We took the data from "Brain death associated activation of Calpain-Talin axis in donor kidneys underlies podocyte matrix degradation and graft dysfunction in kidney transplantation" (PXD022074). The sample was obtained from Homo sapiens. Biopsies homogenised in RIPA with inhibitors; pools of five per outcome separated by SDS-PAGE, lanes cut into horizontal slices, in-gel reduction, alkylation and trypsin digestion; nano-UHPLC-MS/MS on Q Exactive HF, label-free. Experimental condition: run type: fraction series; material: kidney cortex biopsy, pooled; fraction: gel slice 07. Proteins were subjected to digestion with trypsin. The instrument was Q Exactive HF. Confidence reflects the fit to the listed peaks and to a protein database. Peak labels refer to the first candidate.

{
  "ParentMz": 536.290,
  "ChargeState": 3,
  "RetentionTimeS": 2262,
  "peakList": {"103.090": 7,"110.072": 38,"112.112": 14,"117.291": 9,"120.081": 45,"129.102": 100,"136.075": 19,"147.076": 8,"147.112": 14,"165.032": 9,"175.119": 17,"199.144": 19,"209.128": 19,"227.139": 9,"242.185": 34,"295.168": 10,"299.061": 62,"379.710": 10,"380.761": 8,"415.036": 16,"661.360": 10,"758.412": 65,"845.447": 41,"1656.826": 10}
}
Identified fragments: 129.102 y1-18 | 147.112 y1 | 242.185 b2 | 379.710 b7^2 | 758.412 b7 | 845.447 b8
Peptide call: KLMSLANSSEGKVDK - 90%
Molecular formula: C67H119N19O24S; Calculated mass: 1605.8396 Da; Share of listed intensity explained: 44%; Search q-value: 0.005; Protein match: Thyroid receptor-interacting protein 11 (TRIP11, Q15643); Protein's organism: Homo sapiens; Residues the ladder does not order: K1-L2, M3-N7, S9-D14